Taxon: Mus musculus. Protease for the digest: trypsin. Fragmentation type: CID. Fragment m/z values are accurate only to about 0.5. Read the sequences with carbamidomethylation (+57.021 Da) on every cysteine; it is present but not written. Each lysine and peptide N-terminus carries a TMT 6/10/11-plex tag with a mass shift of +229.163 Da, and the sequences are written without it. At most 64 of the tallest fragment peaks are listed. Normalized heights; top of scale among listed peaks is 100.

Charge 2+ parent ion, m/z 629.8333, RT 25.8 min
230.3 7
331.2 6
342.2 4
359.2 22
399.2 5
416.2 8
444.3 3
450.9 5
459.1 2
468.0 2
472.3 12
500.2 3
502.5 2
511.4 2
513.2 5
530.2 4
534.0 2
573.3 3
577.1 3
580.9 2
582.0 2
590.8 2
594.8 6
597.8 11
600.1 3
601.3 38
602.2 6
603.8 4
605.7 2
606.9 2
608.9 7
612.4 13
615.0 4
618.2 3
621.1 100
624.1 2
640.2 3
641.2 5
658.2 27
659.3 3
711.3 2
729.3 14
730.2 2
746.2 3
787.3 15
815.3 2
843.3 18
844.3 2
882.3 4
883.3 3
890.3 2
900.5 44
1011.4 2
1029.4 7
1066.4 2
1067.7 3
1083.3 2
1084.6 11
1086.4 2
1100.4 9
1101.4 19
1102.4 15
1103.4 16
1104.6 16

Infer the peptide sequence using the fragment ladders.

For the precursor at m/z 629.8333 in charge state 2+, the neutral mass is 1257.652 Da.

y ions: C-terminus first, starting mass water plus a proton (19.018):
y(n) 416.2: +397.2 = a stretch that the mass alone does not identify
y(n) 530.2: +114.0 = N
y(n) 658.2: +128.0 = Q
y(n) 787.3: +129.1 = E
y(n) 900.5: +113.2 = L/I
Remainder from the last y ion to MH+: 358.2 = E with the terminal +229.16

b series, N-terminal end first, starting from the mass of a proton (1.007):
b2 472.3: +471.3 = a gap, perhaps E + L/I, or N + Q, after taking off the terminal +229.16
b3 601.3: +129.0 = E
b4 729.3: +128.0 = Q
b5 843.3: +114.0 = N
b(n) 1084.6: +241.3 = a gap, perhaps L/I + Q
Between the last b ion and the whole peptide (MH+ - H2O): 156.0 = R

Sequence with mass gaps: ELEQN{241.3}R. Any L could be I.

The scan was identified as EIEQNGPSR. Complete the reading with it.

- GPS: calculated 241.106, observed 241.3
Its calculated mass is 1257.652 Da, and the precursor gives 1257.652.

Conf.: 0.99
Annotated peaks: 331.2 a1, 342.2 y3-NH3, 359.2 y3 or b1, 399.2 y4-NH3, 416.2 y4, 444.3 a2, 472.3 b2, 513.2 y5-NH3, 530.2 y5, 573.3 a3, 601.3 b3, 602.2 b3 13C, 621.1 parent-H2O++, 658.2 y6, 659.3 y6 13C, 729.3 b4, 730.2 b4 13C, 787.3 y7, 843.3 b5, 844.3 b5 13C, 900.5 y8, 1084.6 b8